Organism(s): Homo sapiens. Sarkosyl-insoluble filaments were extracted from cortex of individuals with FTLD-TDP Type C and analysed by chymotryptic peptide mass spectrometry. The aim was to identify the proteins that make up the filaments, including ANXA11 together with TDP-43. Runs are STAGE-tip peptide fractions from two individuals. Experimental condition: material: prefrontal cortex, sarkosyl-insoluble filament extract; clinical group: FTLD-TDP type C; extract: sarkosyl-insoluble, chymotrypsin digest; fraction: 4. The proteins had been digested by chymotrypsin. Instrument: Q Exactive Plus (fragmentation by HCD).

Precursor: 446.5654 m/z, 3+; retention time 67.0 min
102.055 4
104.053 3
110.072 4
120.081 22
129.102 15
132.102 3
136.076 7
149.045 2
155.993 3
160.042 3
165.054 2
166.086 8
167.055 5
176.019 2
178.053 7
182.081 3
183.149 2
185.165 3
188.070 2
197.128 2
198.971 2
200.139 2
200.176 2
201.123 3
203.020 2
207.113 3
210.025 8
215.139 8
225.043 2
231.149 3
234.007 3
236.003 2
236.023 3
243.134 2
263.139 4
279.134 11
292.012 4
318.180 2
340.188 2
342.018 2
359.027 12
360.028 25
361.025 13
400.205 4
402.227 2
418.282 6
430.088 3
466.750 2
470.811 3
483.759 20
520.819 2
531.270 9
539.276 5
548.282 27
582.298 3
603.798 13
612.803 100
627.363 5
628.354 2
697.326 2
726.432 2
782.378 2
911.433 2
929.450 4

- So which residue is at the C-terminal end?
  That is tyrosine (Y).

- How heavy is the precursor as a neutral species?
  1336.674 Da, obtained as 3 × (m/z − 1.00728).

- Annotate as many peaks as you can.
  * 182.081 = y1 +Y
* 279.134 = y2 +P
* 582.298 = y4 +RF
* 697.326 = y5 +D
* 483.759 = y7^2 +LR
* 548.282 = y8^2 +E
* 612.803 = y9^2 +E
* 243.134 = b2 +IE
* 539.276 = y8-H2O^2
* 603.798 = y9-H2O^2
* 215.139 = a2
* 102.055 = immonium E
* 120.081 = immonium F
* 136.076 = immonium Y

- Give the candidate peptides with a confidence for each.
  IEELRDRFPY
Probability: 0.99
Alternative assignments: none

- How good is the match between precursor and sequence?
  The theoretical value, m/z 446.5665, yields a relative error of -2.4 ppm.